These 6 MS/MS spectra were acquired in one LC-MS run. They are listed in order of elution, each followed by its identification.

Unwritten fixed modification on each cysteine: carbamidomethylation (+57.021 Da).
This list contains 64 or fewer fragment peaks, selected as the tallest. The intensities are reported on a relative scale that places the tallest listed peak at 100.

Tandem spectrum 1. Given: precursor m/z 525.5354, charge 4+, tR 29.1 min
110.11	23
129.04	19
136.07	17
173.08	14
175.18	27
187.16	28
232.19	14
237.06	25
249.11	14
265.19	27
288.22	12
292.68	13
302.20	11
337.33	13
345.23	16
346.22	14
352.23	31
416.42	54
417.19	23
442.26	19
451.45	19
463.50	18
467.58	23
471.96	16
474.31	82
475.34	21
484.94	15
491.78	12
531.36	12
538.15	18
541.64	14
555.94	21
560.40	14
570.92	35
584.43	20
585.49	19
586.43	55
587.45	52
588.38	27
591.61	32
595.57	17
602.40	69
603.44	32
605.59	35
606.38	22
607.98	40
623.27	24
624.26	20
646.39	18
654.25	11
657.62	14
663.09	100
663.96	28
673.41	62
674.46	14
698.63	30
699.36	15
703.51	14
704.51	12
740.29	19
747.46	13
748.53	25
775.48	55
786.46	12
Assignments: 175.18 y1+ +R; 288.22 y2+ +L; 474.31 y4+ +SV; 602.40 y5+ +Q; 703.51 y6+ +T; 352.23 b3+ +TLH; 451.45 b4+ +V; 463.50 b8++; 491.78 b9++ +G; 541.64 b10++ +V; 663.09 b12++ +EN; 698.63 b13++ +A; 187.16 a2+; 110.11 H immonium; 475.34 y4+ isotope; 603.44 y5+ isotope
Matches:
- TLHVVTHHGVENATQSVLR selected as M+1	99%
Species: Toxoplasma gondii | Measured neutral mass: 2098.112 Da (M+1 peak) | Stretches of unproven order: T1-H3, V5-H8, E11-N12, S16-V17

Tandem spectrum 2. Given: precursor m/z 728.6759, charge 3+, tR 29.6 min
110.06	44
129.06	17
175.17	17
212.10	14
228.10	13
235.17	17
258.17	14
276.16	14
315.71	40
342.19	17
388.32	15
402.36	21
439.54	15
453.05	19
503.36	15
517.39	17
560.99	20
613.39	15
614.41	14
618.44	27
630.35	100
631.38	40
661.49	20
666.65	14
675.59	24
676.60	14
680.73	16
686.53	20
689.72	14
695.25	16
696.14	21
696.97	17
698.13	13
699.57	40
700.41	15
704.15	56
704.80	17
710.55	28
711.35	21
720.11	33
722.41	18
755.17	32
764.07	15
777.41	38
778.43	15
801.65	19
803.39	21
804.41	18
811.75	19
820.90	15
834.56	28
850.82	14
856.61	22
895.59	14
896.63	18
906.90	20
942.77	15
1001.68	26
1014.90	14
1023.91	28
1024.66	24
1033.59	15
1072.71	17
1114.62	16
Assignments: 175.17 y1+ +R; 276.16 y2+ +T; 630.35 y5+ +PQE; 315.71 y5++; 777.41 y6+ +F; 834.56 y7+ +G; 1023.91 y18++; 235.17 b2+ +HP; 803.39 b7+; 402.36 b7++; 453.05 b8++ +T; 1033.59 b9+ +E; 517.39 b9++; 560.99 b10++ +S; 618.44 b11++ +D; 675.59 b12++ +N; 704.15 b13++ +G; 613.39 y5-NH3+; 722.41 p-H2O+++; 110.06 H immonium; 631.38 y5+ isotope; 778.43 y6+ isotope
Matches:
- HPRPSLDTESDNGFPQETR selected as M+1	95%
Species: Toxoplasma gondii | Measured neutral mass: 2183.006 Da (M+1 peak) | Stretches of unproven order: R3-D7, P15-E17

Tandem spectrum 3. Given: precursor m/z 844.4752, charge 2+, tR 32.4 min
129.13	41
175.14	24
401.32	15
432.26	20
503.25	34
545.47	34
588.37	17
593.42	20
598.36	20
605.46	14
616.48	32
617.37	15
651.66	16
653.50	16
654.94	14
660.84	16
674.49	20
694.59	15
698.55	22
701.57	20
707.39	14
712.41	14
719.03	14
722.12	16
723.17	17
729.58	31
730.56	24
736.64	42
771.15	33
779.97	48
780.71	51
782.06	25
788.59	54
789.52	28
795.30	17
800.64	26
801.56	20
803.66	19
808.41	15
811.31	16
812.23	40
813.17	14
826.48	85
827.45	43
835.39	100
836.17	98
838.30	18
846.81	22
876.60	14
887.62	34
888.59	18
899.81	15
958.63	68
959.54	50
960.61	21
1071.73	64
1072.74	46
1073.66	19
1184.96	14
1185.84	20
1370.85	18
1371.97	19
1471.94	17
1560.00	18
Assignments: 432.26 y3+ +REK; 545.47 y4+ +I; 674.49 y5+ +E; 788.59 y6+ +N; 887.62 y7+ +V; 958.63 y8+ +A; 1071.73 y9+ +L; 1184.96 y10+ +I; 1370.85 y12+ +GE; 1471.94 y13+ +T; 736.64 y13++; 779.97 y14++ +S; 503.25 b5+; 616.48 b6+ +I; 729.58 b7+ +L; 800.64 b8+ +A; 129.13 y1-H2O+; 598.36 b6-H2O+; 712.41 b7-NH3+; 588.37 a6+; 701.57 a7+; 771.15 b14++ or y14-H2O++; 835.39 p-H2O++; 617.37 b6+ isotope; 789.52 y6+ isotope; 888.59 y7+ isotope; 959.54 y8+ isotope; 1072.74 y9+ isotope; 1371.97 y12+ isotope
Matches:
- KSTGEILAVNEIREK selected as M+1	99%
Species: Toxoplasma gondii | Measured neutral mass: 1686.936 Da (M+1 peak) | Stretches of unproven order: G4-E5, R13-K15

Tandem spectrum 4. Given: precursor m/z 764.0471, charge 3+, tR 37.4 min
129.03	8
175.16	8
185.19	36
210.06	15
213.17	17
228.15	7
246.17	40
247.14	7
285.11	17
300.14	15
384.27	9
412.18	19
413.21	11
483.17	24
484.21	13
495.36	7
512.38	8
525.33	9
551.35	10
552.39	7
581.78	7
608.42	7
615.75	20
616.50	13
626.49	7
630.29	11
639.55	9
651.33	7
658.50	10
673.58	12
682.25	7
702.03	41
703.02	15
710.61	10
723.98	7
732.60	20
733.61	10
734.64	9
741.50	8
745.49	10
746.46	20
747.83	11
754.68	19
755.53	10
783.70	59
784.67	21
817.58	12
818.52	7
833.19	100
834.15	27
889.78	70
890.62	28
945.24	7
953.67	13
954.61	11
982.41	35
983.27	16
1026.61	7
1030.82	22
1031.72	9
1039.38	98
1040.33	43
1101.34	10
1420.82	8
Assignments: 175.16 y1+ +R; 246.17 y2+ +A; 817.58 y8+; 1101.34 y11+ +AGR; 551.35 y11++; 615.75 y12++ +E; 673.58 y13++ +D; 702.03 y14++ +G; 783.70 y15++ +Y; 833.19 y16++ +V; 889.78 y17++ +I; 953.67 y18++ +Q; 982.41 y19++ +G; 1039.38 y20++ +N; 213.17 b2+ +VI; 384.27 b4+ +NG; 512.38 b5+ +Q; 228.15 y2-H2O+; 495.36 b5-NH3+; 608.42 b6-NH3+; 185.19 a2+; 818.52 y8+ isotope
Matches:
- VINGQIVYGDEAGRPGSQSDAR selected as M+1	99%
Species: Toxoplasma gondii | Measured neutral mass: 2289.119 Da (M+1 peak) | Stretches of unproven order: V1-I2, A12-R14, P15-D20

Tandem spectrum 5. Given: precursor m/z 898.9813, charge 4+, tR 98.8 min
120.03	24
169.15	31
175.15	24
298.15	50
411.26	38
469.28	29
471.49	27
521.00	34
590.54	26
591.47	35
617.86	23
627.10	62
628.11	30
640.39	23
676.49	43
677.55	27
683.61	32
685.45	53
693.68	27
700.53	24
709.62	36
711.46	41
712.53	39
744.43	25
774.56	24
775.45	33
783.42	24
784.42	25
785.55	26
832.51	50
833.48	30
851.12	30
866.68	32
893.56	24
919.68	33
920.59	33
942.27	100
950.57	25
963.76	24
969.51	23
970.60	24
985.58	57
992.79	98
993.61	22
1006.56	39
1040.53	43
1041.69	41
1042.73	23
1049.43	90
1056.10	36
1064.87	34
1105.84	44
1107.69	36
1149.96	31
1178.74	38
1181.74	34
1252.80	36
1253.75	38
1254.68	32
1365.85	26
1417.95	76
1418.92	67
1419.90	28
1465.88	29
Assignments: 175.15 y1+ +R; 676.49 y6+; 775.45 y7+ +V; 832.51 y8+ +G; 919.68 y9+ +S; 1006.56 y10+ +S; 1107.69 y11+ +T; 1178.74 y12+ +A; 1417.95 y15+ +PAA; 1064.87 y23++; 985.58 b9+; 1181.74 b11+ +PV; 1252.80 b12+ +A; 1365.85 b13+ +I; 709.62 b7+ or y15++; 833.48 y8+ isotope; 1418.92 y15+ isotope
Matches:
- LVPLSQAM[Oxidation]EPVAIVPAELSAAAPAAATSSGVTELGTR selected as M+1	90%
Species: Toxoplasma gondii | Measured neutral mass: 3591.896 Da (M+1 peak) | Stretches of unproven order: L1-E9, P10-V11, P15-A22, P23-A25, T32-T36

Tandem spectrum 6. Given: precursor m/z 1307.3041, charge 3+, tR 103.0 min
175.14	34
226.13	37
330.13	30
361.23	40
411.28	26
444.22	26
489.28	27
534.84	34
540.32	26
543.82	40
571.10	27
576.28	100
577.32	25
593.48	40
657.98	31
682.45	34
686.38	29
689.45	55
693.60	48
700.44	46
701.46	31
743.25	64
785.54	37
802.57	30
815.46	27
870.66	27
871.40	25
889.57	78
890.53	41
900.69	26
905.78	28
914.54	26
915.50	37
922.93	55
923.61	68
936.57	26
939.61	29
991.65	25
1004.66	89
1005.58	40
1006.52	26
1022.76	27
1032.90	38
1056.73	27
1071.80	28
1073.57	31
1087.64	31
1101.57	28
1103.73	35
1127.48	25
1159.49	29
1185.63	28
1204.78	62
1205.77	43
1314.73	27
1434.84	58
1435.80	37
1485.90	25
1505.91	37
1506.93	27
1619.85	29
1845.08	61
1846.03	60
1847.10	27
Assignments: 175.14 y1+ +R; 361.23 y3+ +GE; 489.28 y4+ +Q; 576.28 y5+ +S; 689.45 y6+ +L; 802.57 y7+ +L; 889.57 y8+ +S; 1004.66 y9+ +D; 1103.73 y10+ +V; 1204.78 y11+ +T; 1434.84 y13+ +ET; 1505.91 y14+ +A; 1619.85 y15+ +N; 1845.08 y17+ +PQ; 330.13 b3+ +EEA; 700.44 b6+ +LKE; 939.61 b9+ +PAA; 543.82 b10++ +M[Oxidation]; 1185.63 b11+ +V; 593.48 b11++; 1314.73 b12+ +E; 657.98 b12++; 693.60 b13++ +A; 743.25 b14++ +V; 1056.73 y19-H2O++; 682.45 b6-H2O+; 577.32 y5+ isotope; 890.53 y8+ isotope; 1005.58 y9+ isotope; 1205.77 y11+ isotope; 1435.80 y13+ isotope; 1506.93 y14+ isotope; 1846.03 y17+ isotope
Matches:
- EEALKEPAAM[Oxidation]VEAVMATVWPQNAETTVDSLLSQGER selected as M+3	90%
Species: Toxoplasma gondii | Measured neutral mass: 3918.890 Da (M+3 peak) | Stretches of unproven order: E1-A3, L4-E6, P7-A9, M15-W19, P20-Q21, E24-T25, G34-E35

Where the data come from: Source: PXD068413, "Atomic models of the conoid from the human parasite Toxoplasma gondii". Source organism: Toxoplasma gondii. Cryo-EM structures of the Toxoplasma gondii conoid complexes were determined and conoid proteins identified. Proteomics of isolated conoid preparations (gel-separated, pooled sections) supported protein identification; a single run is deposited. The digesting enzyme was trypsin. The instrument in this experiment was Orbitrap Eclipse. MS2 resolution: low (0.5 m/z tolerance).